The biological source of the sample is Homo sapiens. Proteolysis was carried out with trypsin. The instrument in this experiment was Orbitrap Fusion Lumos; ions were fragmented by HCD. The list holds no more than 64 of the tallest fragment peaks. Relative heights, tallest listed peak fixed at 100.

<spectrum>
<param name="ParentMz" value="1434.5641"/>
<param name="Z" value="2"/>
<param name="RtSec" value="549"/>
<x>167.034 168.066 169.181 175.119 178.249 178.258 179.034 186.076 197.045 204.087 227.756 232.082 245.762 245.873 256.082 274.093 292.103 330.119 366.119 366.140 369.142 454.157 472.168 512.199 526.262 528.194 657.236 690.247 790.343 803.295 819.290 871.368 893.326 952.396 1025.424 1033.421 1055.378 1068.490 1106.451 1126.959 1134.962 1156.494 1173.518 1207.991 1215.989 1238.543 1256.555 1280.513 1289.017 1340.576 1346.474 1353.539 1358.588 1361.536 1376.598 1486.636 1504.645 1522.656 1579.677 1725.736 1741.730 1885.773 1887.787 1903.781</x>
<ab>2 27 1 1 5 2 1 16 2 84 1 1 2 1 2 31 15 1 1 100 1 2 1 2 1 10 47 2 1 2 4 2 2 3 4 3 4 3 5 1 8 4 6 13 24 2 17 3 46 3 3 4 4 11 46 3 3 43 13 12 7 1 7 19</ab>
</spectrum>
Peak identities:
- 168.066: HexNAc-2H2O
- 175.119: y(1)
- 186.076: HexNAc-H2O
- 204.087: HexNAc
- 274.093: NeuAc-H2O
- 292.103: NeuAc
- 366.140: HexHexNAc
- 369.142: b(3)-H2O
- 512.199: HexHexNAcFuc
- 526.262: y(4)
- 528.194: Hex2HexNAc
- 657.236: HexHexNAcNeuAc
- 790.343: Y2^2
- 871.368: Y3^2
- 952.396: Y4^2
- 1033.421: Y5^2
- 1173.518: Y0
- 1376.598: Y1
- 1522.656: Y1+Fuc
- 1579.677: Y2
- 1725.736: Y2+Fuc
- 1741.730: Y3
- 1903.781: Y4
Call: EEQFN[Glycan:HexNAc3Hex4Fuc1NeuAc1]STYR
Confidence: 90%
Modifications: an N-glycan of composition HexNAc3Hex4Fuc1NeuAc1 on N5 | Calculated monoisotopic mass: 2867.1126 Da | Precursor error: +0.4 ppm | Species: Homo sapiens | Observed mass: 2867.114 Da | Stretches of unproven order: E1-N5, S6-Y8